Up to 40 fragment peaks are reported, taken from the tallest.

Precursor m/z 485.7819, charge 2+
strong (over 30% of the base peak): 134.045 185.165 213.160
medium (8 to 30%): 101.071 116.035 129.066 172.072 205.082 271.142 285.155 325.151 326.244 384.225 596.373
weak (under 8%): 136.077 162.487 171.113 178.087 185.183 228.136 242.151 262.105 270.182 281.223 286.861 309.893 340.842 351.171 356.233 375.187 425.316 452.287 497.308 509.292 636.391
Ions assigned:
* 134.045 = y1+ +D
* 205.082 = y2+ +A
* 262.105 = y3+ +G
* 375.187 = y4+ +L
* 213.160 = b2+ +VI
* 326.244 = b3+ +L
* 425.316 = b4+ +V
* 596.373 = b6+ +GN
* 116.035 = y1-H2O+
* 185.165 = a2+
* 101.071 = int GA-CO
* 129.066 = int GA
* 171.113 = int LG
* 172.072 = int GN
* 228.136 = int NL
* 242.151 = int LGA
* 270.182 = int LVG
* 271.142 = int VGN
* 285.155 = int GNL
* 384.225 = int LVGN
Peptide call: VILVGNLGAD
Assignment confidence: very strong, 99%
Other possibilities: n/a
Molecular formula: C43H75N11O14
Theoretical neutral mass: 969.5495 Da
Mass error: -0.3 ppm
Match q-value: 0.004
Protein: Single-stranded DNA-binding protein (ssb, P59927)
Species: Cupriavidus necator
Termini: one end was not made by the enzyme
Order not shown by the fragments: V1-I2, G5-N6

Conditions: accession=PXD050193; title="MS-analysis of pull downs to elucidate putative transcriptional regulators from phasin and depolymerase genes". Organism: Cupriavidus necator H16. Experimental condition: strain: Re2058/pCB113 (derived from H16); material: promoter pull-down eluate from crude protein extract; medium: mineral salts medium with canola oil and urea; treatment: promoter DNA pull-down. Proteins were proteolysed with trypsin. The measurements were made on Q Exactive HF. Fragment m/z values are singly charged equivalents where a charge could be assigned, and as recorded otherwise.